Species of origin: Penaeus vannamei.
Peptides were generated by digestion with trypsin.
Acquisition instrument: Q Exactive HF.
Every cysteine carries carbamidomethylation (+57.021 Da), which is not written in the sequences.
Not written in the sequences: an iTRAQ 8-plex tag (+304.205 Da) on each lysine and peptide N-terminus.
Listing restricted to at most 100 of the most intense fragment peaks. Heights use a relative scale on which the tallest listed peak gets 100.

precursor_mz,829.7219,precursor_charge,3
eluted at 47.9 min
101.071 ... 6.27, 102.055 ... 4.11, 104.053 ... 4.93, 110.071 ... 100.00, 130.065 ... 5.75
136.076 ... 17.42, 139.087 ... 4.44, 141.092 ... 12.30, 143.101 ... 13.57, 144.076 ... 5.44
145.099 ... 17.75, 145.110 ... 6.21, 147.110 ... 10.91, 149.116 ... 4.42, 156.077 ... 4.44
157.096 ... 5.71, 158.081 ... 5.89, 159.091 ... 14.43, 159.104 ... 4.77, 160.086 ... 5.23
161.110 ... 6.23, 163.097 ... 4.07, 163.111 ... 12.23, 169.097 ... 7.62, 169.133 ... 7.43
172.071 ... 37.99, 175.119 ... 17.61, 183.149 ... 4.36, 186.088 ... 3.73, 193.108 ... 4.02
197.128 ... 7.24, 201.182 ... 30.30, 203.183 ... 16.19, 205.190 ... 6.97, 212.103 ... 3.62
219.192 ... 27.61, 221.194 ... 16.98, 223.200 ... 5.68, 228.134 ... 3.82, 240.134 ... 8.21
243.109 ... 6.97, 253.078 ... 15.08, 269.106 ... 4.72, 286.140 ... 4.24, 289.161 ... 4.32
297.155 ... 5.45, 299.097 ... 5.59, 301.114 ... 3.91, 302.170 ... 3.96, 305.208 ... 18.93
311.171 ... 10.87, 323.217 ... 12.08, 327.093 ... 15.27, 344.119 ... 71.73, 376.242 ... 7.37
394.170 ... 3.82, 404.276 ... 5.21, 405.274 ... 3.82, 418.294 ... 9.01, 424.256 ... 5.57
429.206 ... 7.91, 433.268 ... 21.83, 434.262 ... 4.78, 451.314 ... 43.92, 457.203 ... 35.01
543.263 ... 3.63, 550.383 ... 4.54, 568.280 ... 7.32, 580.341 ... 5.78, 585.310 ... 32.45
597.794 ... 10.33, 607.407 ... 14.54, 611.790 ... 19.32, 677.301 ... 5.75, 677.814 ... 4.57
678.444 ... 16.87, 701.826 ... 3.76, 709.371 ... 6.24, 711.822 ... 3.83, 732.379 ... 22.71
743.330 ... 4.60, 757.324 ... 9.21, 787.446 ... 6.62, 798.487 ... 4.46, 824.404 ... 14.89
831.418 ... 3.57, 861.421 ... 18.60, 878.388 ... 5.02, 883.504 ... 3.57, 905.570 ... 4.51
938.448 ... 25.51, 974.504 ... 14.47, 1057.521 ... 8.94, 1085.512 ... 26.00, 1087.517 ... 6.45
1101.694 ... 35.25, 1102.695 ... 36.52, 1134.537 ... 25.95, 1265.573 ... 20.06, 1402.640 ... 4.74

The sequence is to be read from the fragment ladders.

The neutral mass calculated from the precursor m/z 829.7219 and charge 3+ is 2486.144 Da.

Reading the y ions from the C-terminus, with water plus a proton (19.018) as the start:
y1 175.119: +156.101 = R
y2 289.161: +114.042 = N
y 585.310: +296.149 = a gap, not read here
y 732.379: +147.069 = F
y 861.421: +129.042 = E
y 974.504: +113.083 = L/I
y 1134.537: +160.033 = C(+57.02)
y 1265.573: +131.036 = M
y 1402.640: +137.067 = H
Gap between the last y ion and the whole peptide (MH+): 1084.51 = a gap, not read here

We read the b series from the N-terminus, starting from a proton (1.007):
b1 433.268: +432.261 = Q with the terminal +304.21
b2 580.341: +147.073 = F
b3 709.371: +129.030 = E
b4 824.404: +115.033 = D
b5 938.448: +114.044 = N
b6 1085.512: +147.064 = F

Reading, N- to C-terminus: QFEDNFHMCLEF[296.149]NR (unresolved stretches are given as masses). Leu and Ile weigh the same, so both are written L.

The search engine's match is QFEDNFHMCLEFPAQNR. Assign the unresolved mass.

296.149 = PAQ (calculated 296.148)
Whole peptide: calculated 2486.141 Da, measured 2486.144.

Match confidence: 0.99
Interpreted peaks: 175.119 (y1); 289.161 (y2); 585.310 (y5); 732.379 (y6); 861.421 (y7); 974.504 (y8); 1134.537 (y9); 1265.573 (y10); 1402.640 (y11); 701.826 (y11 2+); 433.268 (b1); 580.341 (b2); 709.371 (b3); 824.404 (b4); 938.448 (b5); 1085.512 (b6); 611.790 (b7 2+); 677.301 (b8 2+); 757.324 (b9 2+); 878.388 (b11 2+); 568.280 (y5-NH3); 405.274 (a1); 1057.521 (a6); 297.155 (int PAQ); 101.071 (imm(Q)); 102.055 (imm(E)); 104.053 (imm(M)); 110.071 (imm(H))